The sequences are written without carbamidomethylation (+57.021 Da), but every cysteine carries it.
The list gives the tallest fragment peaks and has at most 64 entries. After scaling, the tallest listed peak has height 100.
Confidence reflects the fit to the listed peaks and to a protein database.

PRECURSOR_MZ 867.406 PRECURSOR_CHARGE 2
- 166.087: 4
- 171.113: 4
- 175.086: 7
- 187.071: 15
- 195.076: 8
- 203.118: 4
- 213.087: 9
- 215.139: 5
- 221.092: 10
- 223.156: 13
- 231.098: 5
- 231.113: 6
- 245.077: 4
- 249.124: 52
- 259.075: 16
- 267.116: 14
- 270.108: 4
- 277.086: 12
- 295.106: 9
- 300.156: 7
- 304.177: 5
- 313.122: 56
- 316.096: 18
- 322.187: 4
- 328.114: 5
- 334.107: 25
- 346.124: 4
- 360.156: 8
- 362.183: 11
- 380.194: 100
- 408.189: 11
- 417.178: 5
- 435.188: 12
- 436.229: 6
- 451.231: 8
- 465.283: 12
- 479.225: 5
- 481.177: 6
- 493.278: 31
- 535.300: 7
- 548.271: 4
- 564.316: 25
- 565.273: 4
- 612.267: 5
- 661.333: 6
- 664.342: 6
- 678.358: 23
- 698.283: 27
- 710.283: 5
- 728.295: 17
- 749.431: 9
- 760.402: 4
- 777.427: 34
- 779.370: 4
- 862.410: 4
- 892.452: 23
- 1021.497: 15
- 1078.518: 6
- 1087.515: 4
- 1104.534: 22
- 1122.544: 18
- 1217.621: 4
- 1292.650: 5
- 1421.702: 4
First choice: IEHIANVDETLGEM(ox)F (confidence 0.99)
Formula: C75H116N18O27S | Calculated monoisotopic mass: 1732.7978 Da | Share of listed intensity explained: 77% | Cleavages seen: 11 of 14 | From protein: Elongation factor G, mitochondrial (gfm-1, Q9XV52) | Residues: 252-266 | Organism: Caenorhabditis elegans | Neutral mass: 1732.797 Da
Fragment matches:
| m/z | ion |
|---|---|
| 166.087 | y(1) |
| 171.113 | int LG |
| 187.071 | int GE |
| 213.087 | int ET-H2O |
| 215.139 | a(2) |
| 231.098 | int ET |
| 245.077 | int DE |
| 249.124 | y(2)-CH4SO |
| 259.075 | int EM(ox)-H2O |
| 277.086 | int EM(ox) |
| 300.156 | int LGE |
| 313.122 | y(2) |
| 316.096 | int GEM(ox)-H2O |
| 322.187 | int HIA |
| 328.114 | int DET-H2O |
| 334.107 | int GEM(ox) |
| 346.124 | int DET |
| 362.183 | b(3)-H2O |
| 380.194 | b(3) |
| 435.188 | y(4)-CH4SO |
| 436.229 | int HIAN |
| 451.231 | int EHIA |
| 465.283 | a(4) |
| 481.177 | y(4)-H2O |
| 493.278 | b(4) |
| 548.271 | y(5)-CH4SO |
| 564.316 | b(5) |
| 612.267 | y(5) |
| 661.333 | b(6)-NH3 |
| 678.358 | b(6) |
| 749.431 | a(7) |
| 760.402 | b(7)-NH3 |
| 777.427 | b(7) |
| 892.452 | b(8) |
| 1021.497 | b(9) |
| 1104.534 | b(10)-H2O |
| 1122.544 | b(10) |
| 1217.621 | b(11)-H2O |
| 1292.650 | b(12) |
| 1421.702 | b(13) |

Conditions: Biological source: Caenorhabditis elegans. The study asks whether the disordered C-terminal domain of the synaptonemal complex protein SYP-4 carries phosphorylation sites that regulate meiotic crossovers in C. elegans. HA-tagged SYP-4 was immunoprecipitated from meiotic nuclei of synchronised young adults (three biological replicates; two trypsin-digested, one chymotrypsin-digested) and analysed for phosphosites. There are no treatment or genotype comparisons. Sample details: strain: syp-4::ha(ie29); gfp::cosa-1(meIs8); genotype: HA-tagged SYP-4, GFP-tagged COSA-1; material: meiotic nuclei from germline; time: young adult (48 hours after L1); medium: peptone-enriched nematode growth medium with E. coli OP50; treatment: bait: anti-HA antibody (SYP-4::HA); extract: anti-HA immunoprecipitation, in-gel digestion. The protease used was chymotrypsin.